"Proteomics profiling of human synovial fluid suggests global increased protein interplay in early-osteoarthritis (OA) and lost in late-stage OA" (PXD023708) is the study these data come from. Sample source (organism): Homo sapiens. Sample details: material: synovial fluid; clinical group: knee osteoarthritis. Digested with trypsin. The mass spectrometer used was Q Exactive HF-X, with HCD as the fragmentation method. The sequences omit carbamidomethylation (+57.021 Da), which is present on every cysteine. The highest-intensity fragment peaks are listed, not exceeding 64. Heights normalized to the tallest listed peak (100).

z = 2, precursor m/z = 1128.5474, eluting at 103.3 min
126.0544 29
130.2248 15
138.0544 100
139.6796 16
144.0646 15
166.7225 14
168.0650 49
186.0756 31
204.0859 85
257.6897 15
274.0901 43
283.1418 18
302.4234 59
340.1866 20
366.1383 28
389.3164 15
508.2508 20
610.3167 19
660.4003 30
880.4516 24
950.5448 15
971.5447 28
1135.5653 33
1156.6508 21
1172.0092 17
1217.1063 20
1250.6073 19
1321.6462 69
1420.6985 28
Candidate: FYEGPELVADSNVVLDTTMR (strong)
Modifications: none; Molecular formula: C99H154N24O34S; Monoisotopic mass: 2255.0780 Da; Error: +1.0 ppm; Intensity explained: 26%; Protein's organism: Homo sapiens; Residues whose order the peaks leave open: F1-G4, P5-L7, S11-D16, T17-R20
Marked peaks:
283.1418	a2
340.1866	int. PEL
508.2508	y4
880.4516	y16 2+
1135.5653	y10
1250.6073	y11
1321.6462	y12
1420.6985	y13